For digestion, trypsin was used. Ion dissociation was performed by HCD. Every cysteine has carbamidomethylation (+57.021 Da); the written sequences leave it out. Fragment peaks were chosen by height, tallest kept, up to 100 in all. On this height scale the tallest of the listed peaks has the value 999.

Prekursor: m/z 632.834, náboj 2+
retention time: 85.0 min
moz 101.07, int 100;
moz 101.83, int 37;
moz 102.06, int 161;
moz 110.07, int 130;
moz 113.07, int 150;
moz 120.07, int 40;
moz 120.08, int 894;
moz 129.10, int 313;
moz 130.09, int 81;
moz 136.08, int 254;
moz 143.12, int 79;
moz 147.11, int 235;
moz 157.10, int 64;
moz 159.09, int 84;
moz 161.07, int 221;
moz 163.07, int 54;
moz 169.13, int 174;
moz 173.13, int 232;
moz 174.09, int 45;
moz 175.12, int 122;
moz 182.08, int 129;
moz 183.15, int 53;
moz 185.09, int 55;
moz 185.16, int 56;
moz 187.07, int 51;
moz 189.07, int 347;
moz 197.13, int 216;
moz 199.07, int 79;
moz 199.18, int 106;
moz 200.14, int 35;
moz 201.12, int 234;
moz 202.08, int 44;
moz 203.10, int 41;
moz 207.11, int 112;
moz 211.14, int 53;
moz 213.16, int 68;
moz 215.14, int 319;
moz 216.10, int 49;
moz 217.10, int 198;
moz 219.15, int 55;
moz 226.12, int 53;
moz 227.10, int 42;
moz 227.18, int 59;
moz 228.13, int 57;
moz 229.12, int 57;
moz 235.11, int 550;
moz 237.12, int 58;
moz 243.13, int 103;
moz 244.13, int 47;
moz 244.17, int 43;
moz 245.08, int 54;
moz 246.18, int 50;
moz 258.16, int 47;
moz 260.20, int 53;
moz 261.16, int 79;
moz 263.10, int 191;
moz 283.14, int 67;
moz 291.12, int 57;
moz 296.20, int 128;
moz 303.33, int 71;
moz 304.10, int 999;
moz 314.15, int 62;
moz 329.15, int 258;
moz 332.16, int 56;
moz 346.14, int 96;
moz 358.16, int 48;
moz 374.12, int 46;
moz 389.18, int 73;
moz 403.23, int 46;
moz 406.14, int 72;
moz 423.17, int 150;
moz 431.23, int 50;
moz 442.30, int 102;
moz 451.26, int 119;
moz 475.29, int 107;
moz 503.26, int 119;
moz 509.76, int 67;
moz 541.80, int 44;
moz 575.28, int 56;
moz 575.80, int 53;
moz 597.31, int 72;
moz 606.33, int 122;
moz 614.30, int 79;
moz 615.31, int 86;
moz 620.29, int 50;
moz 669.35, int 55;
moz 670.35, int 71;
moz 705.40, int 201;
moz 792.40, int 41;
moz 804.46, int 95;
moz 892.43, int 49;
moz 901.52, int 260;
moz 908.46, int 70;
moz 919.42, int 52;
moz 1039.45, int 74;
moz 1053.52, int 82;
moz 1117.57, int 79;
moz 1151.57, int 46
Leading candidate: FSEPVVMTLNK
Match confidence: firm, 99%
Molecular formula: C57H93N13O17S; Calculated mass: 1263.6533 Da; Share of listed intensity explained: 33%; Cleavages seen: 8 of 10; Measured neutral mass: 1263.653 Da; Stretches of unproven order: F1-S2, T8-L9
Matched peaks:
- 102.06: imm E
- 120.08: imm F
- 129.10: y1-H2O+
- 130.09: y1-NH3+
- 147.11: y1+
- 207.11: a2+
- 217.10: b2-H2O+
- 235.11: b2+
- 261.16: y2+
- 296.20: PVV internal
- 332.16: VMT internal
- 346.14: b3-H2O+
- 431.23: VVMT internal
- 451.26: y8++
- 475.29: y4+
- 606.33: y5+
- 705.40: y6+
- 804.46: y7+
- 901.52: y8+